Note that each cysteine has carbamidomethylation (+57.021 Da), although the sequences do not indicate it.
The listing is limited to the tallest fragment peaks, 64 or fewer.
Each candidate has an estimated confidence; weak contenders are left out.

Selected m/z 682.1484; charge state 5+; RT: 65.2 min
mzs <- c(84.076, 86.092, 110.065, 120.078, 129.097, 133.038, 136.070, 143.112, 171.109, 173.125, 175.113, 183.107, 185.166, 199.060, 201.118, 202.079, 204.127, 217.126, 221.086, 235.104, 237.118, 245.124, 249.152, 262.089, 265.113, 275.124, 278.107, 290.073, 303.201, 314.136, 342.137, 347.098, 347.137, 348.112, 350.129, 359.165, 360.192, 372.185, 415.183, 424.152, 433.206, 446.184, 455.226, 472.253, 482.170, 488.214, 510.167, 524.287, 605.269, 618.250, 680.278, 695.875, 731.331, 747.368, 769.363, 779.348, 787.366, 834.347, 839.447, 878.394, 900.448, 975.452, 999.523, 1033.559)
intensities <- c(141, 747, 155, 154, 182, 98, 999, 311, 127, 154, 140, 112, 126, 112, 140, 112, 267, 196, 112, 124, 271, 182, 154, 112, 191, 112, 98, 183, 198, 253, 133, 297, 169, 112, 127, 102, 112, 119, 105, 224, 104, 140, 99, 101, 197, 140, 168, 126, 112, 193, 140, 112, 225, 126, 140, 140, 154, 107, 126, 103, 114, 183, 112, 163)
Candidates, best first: {"AVCEGYVYNSIGIVTYLNPFIGHHNGDIVGK": "tentative, 60%"}
Precursor neutral mass: 3405.706 Da
Interpreted peaks:
303.201	y3
680.278	b6
695.875	y13^2
779.348	b7
839.447	y8

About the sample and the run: Phosphoproteomic-style LC-MS/MS runs of what is probably Klebsiella pneumoniae, with peptides enriched by hydroxy acid-modified metal oxide chromatography (HAMMOC). Runs include enriched samples, a precipitate fraction and a magA-labelled sample set, each in duplicate. The digestion used trypsin.